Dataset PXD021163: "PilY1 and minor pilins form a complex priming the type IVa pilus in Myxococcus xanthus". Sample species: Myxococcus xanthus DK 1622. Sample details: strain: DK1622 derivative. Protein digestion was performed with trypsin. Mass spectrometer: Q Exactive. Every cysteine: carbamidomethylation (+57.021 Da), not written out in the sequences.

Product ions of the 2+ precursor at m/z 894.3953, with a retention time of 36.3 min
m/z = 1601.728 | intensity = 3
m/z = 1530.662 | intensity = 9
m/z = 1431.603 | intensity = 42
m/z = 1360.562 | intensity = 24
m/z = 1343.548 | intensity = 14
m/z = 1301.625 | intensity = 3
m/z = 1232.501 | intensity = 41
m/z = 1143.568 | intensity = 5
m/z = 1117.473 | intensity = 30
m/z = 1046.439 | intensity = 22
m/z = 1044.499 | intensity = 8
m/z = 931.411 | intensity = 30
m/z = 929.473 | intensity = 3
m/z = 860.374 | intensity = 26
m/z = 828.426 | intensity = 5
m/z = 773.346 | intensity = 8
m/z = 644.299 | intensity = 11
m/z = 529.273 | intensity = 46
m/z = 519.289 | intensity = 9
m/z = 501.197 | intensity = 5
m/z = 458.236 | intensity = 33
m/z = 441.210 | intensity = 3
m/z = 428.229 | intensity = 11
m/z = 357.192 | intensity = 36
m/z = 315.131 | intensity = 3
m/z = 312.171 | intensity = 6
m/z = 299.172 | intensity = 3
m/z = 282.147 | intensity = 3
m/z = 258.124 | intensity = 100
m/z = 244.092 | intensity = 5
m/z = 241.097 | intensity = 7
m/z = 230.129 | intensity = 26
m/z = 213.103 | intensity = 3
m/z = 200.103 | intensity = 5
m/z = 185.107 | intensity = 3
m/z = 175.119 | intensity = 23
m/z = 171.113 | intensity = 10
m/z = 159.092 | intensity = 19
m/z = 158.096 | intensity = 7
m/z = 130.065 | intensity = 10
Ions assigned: 175.12 -> y_1, 458.24 -> y_4, 529.27 -> y_5, 644.30 -> y_6, 773.35 -> y_7, 860.37 -> y_8, 931.41 -> y_9, 1046.44 -> y_10, 1117.47 -> y_11, 1232.50 -> y_12, 1360.56 -> y_13, 1431.60 -> y_14, 1530.66 -> y_15, 258.12 -> b_2, 357.19 -> b_3, 428.23 -> b_4, 441.21 -> y_4-NH3, 230.13 -> a_2, 171.11 -> internal AV, 200.10 -> internal AQ, 244.09 -> internal QD, 299.17 -> internal VAQ, 315.13 -> internal AQD, 159.09 -> W immonium
Best match: WAVAQDADASEDAPADR - 99%
PTMs: none; Monoisotopic mass: 1786.7758 Da; Intensity explained: 86%; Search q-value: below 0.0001; Protein: Uncharacterized protein (MXAN_1592, Q1DBX9); Position in protein: 231-247; Stretches of unproven order: W1-A2, P14-D16
Probably mixed in: ADPTTSAVDTPDAEAVAR, 2+, precursor 893.93. Ions: 828.43 -> y_8, 929.47 -> y_9, 1044.50 -> y_10, 1143.57 -> y_11